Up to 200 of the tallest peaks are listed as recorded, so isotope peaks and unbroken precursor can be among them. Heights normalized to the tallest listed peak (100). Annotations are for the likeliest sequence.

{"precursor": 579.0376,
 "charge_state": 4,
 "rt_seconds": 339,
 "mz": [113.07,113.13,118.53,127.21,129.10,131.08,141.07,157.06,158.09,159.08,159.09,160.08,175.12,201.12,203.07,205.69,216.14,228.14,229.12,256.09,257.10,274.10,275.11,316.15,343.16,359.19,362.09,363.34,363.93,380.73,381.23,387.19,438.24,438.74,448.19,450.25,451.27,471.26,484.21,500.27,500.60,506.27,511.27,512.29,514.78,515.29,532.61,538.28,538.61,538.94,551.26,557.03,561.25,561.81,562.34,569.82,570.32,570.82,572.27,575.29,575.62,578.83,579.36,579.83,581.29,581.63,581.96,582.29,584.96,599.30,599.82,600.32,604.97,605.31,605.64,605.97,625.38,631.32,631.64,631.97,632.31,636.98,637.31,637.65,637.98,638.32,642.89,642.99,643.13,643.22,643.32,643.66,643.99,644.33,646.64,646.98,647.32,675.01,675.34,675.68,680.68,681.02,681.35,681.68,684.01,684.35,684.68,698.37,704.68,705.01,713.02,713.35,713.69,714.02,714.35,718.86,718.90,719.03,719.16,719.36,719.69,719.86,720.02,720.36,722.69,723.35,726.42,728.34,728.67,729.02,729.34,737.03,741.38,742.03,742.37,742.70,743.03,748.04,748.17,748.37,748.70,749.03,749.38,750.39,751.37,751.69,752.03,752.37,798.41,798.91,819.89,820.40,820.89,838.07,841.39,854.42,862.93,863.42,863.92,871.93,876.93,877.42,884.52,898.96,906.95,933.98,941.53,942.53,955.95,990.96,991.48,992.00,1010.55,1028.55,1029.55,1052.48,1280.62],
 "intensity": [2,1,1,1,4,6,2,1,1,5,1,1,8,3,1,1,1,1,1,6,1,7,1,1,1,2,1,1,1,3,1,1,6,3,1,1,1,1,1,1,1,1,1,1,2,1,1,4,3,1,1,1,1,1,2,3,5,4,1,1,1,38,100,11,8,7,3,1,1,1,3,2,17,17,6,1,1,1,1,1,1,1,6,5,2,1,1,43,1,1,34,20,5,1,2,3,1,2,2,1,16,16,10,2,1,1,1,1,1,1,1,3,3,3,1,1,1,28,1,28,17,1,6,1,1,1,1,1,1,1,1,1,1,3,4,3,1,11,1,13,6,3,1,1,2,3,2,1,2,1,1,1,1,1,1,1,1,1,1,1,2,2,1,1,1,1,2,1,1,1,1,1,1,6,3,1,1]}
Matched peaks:
175.12	y1
380.73	y6++
438.24	y7++
599.82	y10++
500.27	y13+++
538.28	y14+++
581.29	y15+++
906.95	y16++
604.97	y16+++
642.99	y17+++
680.68	y18+++
719.03	y19+++
748.04	y20+++
159.08	b2
274.10	b3
387.19	b4
572.27	b6
158.09	y1-NH3
741.38	y13-NH3++
798.41	y14-NH3++
862.93	y15-NH3++
141.07	b2-H2O
256.09	b3-H2O
484.21	b5-NH3
131.08	a2
359.19	a4
201.12	internal DL-CO
203.07	internal SD
228.14	internal LN
229.12	internal DL
316.15	internal SDL
343.16	internal DLN
160.08	b2 M+1
257.10	b3-H2O M+1
275.11	b3 M+1
381.23	y6++ M+1
438.74	y7++ M+1
538.61	y14+++ M+1
538.94	y14+++ M+2
581.63	y15+++ M+1
581.96	y15+++ M+2
600.32	y10++ M+1
605.31	y16+++ M+1
605.64	y16+++ M+2
605.97	y16+++ M+3
643.32	y17+++ M+1
643.66	y17+++ M+2
643.99	y17+++ M+3
681.02	y18+++ M+1
681.35	y18+++ M+2
719.36	y19+++ M+1
719.69	y19+++ M+2
720.02	y19+++ M+3
748.37	y20+++ M+1
748.70	y20+++ M+2
749.03	y20+++ M+3
798.91	y14-NH3++ M+1
863.42	y15-NH3++ M+1
Suggested sequence: ASDLNAENSGRPPEDRETAKR (confidence 99%)
Modifications: none | Molecular formula: C92H153N33O37 | Bond coverage: 12 of 20 | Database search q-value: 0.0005 | Source protein: Peptide chain release factor 3 (prfC, A0A8S0Y386) | Location: 3-23 | Species: Acididesulfobacillus acetoxydans
Another precursor seems to contribute: KSGGTTISHLR/2 at m/z 578.83, with b2 216.14, y4 512.29, y5 625.38, y9 941.53, y10 1028.55

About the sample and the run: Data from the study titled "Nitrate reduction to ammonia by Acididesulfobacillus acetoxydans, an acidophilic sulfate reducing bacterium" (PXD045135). This one is from Acididesulfobacillus acetoxydans. Experimental condition: strain: DSM 29876; material: cells; medium: anoxic basal medium with glycerol and yeast extract; time: mid-exponential phase; treatment: nitrate as electron acceptor (20 mM nitrate). Protease used: trypsin. Note that the data were acquired on Orbitrap Exploris 480 with HCD fragmentation.